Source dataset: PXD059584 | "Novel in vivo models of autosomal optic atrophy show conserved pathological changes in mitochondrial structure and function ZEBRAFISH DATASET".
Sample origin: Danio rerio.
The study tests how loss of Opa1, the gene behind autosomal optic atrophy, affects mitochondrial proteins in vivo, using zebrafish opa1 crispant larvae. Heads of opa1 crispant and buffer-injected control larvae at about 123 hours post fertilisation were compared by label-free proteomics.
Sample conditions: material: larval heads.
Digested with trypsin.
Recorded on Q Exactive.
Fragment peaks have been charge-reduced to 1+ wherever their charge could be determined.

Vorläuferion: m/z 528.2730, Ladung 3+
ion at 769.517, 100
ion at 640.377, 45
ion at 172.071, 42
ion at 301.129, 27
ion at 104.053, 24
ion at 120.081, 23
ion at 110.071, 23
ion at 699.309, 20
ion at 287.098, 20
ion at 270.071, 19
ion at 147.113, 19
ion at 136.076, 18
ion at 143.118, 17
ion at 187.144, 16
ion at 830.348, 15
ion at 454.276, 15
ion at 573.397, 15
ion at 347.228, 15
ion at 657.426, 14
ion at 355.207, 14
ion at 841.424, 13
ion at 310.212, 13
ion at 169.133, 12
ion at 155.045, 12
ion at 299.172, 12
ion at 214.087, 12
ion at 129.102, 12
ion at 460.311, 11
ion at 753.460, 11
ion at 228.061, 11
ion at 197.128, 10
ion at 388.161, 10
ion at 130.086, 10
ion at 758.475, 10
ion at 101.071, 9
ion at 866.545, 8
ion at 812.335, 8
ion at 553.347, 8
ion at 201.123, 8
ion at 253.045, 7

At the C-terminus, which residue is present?
Residue: lysine (K).

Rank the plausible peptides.
1. YHSPVDMLSVVHAK 0.99

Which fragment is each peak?
y1 at 147.113, y3 at 355.207, y4 at 454.276, y5 at 553.347, y6 at 640.377, y7 at 753.460, b2 at 301.129, b3 at 388.161, b6 at 699.309, b7 at 830.348, y1-18 at 129.102, y1-17 at 130.086, y2-17 at 201.123, b7-18 at 812.335, imm(M) at 104.053, imm(H) at 110.071, imm(Y) at 136.076

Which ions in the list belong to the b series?
b2, b3, b6 and b7.

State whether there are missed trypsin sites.
No site was missed.

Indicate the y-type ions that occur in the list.
y1, y3, y4, y5, y6 and y7.

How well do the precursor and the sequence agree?
Error -0.1 ppm vs. calculated m/z 528.2731.